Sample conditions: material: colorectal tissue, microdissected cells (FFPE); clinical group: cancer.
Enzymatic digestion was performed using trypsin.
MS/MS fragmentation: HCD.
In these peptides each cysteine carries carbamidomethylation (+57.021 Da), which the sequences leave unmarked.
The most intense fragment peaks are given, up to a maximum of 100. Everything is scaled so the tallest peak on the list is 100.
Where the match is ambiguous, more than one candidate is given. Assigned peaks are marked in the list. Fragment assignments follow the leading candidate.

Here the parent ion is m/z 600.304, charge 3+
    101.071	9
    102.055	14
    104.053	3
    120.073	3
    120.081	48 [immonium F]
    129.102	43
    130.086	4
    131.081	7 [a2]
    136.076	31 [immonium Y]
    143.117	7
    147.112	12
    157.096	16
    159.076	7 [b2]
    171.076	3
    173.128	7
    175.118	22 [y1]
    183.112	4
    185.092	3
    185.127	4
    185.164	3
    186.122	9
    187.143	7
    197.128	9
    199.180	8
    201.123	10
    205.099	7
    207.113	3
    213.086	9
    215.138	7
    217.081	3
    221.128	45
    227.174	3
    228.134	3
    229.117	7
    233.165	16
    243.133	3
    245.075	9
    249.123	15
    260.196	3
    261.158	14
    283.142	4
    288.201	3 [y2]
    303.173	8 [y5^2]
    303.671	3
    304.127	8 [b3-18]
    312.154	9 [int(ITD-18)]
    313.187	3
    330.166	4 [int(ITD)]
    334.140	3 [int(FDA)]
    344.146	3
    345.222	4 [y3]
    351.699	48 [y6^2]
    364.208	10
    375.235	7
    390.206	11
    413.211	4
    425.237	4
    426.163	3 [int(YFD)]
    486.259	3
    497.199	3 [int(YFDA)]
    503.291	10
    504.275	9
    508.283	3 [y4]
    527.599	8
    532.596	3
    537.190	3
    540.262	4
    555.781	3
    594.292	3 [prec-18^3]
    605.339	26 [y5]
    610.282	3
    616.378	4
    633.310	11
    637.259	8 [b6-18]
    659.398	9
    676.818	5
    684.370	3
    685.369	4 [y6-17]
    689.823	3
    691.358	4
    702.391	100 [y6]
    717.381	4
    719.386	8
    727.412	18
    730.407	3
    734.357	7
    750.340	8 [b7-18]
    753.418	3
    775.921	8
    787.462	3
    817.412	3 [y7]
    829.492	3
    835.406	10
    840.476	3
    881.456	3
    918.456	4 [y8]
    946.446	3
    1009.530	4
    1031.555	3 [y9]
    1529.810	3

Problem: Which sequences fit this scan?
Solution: {"GTYFDAIITDPPYGIR": 0.99}

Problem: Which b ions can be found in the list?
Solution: b2.

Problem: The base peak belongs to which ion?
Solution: m/z 702.391 is identified as y6, representing the last 6 residues (PPYGIR), charge 1+.